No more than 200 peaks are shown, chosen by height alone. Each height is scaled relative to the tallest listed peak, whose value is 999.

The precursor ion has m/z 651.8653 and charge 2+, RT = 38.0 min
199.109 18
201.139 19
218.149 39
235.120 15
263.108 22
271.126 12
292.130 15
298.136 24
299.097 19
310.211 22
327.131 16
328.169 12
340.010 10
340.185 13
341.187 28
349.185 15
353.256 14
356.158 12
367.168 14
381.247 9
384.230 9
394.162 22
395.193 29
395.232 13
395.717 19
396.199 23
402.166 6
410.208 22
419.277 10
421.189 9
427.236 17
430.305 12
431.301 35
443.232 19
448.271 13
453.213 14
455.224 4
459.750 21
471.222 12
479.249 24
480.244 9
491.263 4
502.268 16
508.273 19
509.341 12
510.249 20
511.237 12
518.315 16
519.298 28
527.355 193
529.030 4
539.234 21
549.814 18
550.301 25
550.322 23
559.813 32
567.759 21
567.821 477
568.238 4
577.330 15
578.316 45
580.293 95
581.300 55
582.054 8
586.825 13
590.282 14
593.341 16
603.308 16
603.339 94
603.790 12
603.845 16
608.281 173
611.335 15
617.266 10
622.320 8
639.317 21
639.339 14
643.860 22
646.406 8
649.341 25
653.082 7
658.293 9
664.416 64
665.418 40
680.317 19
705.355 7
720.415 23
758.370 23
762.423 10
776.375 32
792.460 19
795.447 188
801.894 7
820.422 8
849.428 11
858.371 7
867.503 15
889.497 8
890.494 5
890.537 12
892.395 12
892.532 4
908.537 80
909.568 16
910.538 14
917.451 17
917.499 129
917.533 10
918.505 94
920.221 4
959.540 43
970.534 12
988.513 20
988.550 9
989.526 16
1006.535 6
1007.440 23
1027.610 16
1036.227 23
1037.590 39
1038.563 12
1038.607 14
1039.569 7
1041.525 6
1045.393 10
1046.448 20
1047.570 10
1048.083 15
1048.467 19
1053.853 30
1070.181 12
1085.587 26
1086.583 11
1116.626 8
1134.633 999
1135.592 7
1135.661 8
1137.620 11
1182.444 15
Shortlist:
* PAPEIMHPLVAK (99%)
Mods: none
Theoretical neutral mass: 1301.7166 Da
Measured neutral mass: 1301.716 Da
Annotated peaks:
- 218.149: y2 +AK
- 430.305: y4 +LV
- 527.355: y5 +P
- 664.416: y6 +H
- 795.447: y7 +M
- 908.537: y8 +I
- 1037.590: y9 +E
- 519.298: y9++
- 1134.633: y10 +P
- 567.821: y10++
- 603.339: y11++ +A
- 395.193: b4
- 508.273: b5 +I
- 639.317: b6 +M
- 776.375: b7 +H
- 1085.587: b10 +PLV
- 1116.626: y10-H2O
- 758.370: b7-H2O
- 235.120: internal-HP
- 310.211: internal-PLV
- 340.185: internal-PEI
- 381.247: internal-PLVA
- 511.237: internal-EIMH
- 603.845: y11++ isotope
- 665.418: y6 isotope
- 1086.583: b10 isotope

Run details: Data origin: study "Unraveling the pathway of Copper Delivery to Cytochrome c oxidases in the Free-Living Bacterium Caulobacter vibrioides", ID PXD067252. The sample analysed here came from Caulobacter vibrioides NA1000. Conditions of this sample: strain: NA1000; material: whole cells. Protease used: trypsin. Recorded on timsTOF Pro.